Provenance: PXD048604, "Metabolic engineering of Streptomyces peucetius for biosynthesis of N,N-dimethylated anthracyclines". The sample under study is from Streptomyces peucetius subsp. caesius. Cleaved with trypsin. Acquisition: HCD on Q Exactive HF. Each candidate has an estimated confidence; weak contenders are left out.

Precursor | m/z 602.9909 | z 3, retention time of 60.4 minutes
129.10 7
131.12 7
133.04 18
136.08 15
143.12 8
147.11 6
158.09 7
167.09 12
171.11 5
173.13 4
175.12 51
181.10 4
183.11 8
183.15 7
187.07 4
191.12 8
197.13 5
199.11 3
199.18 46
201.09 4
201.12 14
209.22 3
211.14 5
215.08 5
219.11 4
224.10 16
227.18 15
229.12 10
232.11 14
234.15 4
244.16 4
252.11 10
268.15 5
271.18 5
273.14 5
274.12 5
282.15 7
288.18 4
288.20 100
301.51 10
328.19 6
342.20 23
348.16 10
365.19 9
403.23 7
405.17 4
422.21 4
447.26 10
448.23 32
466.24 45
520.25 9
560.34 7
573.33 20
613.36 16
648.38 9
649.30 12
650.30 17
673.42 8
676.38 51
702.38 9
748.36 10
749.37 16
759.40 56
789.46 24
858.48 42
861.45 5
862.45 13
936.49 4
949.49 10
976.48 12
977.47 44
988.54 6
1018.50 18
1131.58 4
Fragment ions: 133.04 imm C(cam); 143.12 internal GL-CO; 158.09 y1-NH3+; 167.09 a1+; 171.11 internal GL; 175.12 y1+; 181.10 internal TP-H2O; 183.15 internal PI-CO; 187.07 internal GE; 199.11 internal TP; 199.18 internal IL-CO; 201.12 internal LD-CO; 211.14 internal PI; 227.18 internal IL; 229.12 internal LD; 252.11 b2+; 271.18 y2-NH3+; 273.14 b5-H2O++; 274.12 internal LC[Carbamidomethyl]; 282.15 b5++; 288.20 y2+; 342.20 internal LDI; 365.19 b3+; 403.23 y3+; 448.23 b4-H2O+; 466.24 b4+; 573.33 y5+; 648.38 a6+; 676.38 b6+; 702.38 y6+; 759.40 y7+; 789.46 b7+; 949.49 b8+; 1018.50 y9+; 1131.58 y10+
Candidate peptides:
  [Carbamidomethyl]-HGLTPILC[Carbamidomethyl]VGEGLDIR (0.60)
  H[Carbamidomethyl]GLTPILC[Carbamidomethyl]VGEGLDIR (0.10)
Too few site-determining ions to place the modification firmly.
Precursor neutral mass: 1805.951 Da